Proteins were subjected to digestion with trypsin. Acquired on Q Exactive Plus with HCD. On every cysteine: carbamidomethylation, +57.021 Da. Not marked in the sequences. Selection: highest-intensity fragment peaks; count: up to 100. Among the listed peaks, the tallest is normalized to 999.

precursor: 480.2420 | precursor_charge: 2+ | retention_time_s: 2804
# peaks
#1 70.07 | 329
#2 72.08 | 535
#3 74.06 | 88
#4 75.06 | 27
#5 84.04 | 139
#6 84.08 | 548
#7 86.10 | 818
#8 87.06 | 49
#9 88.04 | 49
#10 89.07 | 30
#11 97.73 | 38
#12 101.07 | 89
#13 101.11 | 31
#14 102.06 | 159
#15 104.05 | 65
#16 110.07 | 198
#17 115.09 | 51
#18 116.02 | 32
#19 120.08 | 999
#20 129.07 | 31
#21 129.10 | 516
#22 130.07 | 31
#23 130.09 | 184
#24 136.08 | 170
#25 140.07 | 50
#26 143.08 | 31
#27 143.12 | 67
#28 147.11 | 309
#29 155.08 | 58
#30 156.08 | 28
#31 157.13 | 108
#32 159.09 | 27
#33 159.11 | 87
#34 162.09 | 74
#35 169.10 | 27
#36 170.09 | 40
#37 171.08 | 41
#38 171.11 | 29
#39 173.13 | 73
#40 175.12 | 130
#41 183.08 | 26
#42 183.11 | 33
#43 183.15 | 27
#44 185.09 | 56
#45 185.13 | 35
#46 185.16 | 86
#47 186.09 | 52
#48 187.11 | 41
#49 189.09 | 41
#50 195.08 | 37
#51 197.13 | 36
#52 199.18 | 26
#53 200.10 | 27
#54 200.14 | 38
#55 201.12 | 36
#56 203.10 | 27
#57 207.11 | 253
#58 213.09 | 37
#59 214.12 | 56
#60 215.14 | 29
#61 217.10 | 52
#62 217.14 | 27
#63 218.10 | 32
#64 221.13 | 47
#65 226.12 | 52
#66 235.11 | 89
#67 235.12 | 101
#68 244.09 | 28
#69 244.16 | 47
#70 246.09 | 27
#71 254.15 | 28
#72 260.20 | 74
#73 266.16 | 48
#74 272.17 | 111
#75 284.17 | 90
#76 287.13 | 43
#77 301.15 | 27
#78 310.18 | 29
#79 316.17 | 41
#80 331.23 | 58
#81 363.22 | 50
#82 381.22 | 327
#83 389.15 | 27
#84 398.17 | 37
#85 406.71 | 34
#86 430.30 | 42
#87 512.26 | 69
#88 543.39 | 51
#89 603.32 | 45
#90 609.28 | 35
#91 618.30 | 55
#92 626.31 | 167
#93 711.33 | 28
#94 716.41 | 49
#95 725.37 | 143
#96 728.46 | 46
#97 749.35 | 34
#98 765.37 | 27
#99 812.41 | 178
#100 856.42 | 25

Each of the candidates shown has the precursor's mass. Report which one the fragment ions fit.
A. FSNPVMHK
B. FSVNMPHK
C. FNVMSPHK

B, namely FSVNMPHK.

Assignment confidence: 99%
Annotation: [(70.07, "Imm-P"), (72.08, "Imm-V"), (84.08, "Imm-K-NH3"), (87.06, "Imm-N"), (101.11, "Imm-K"), (104.05, "Imm-M"), (110.07, "Imm-H"), (120.08, "Imm-F"), (129.10, "y1-H2O"), (130.09, "y1-NH3"), (147.11, "y1"), (159.11, "internal SV-CO"), (169.10, "internal SV-H2O"), (187.11, "internal SV"), (207.11, "a2"), (214.12, "internal VN"), (217.10, "b2-H2O"), (218.10, "internal NM-CO"), (235.11, "b2"), (235.12, "internal PH"), (246.09, "internal NM"), (266.16, "y2-H2O"), (284.17, "y2"), (301.15, "internal SVN"), (316.17, "b3-H2O"), (381.22, "y3"), (406.71, "y7(2+)"), (512.26, "y4"), (609.28, "y5-NH3"), (626.31, "y5"), (725.37, "y6"), (812.41, "y7")]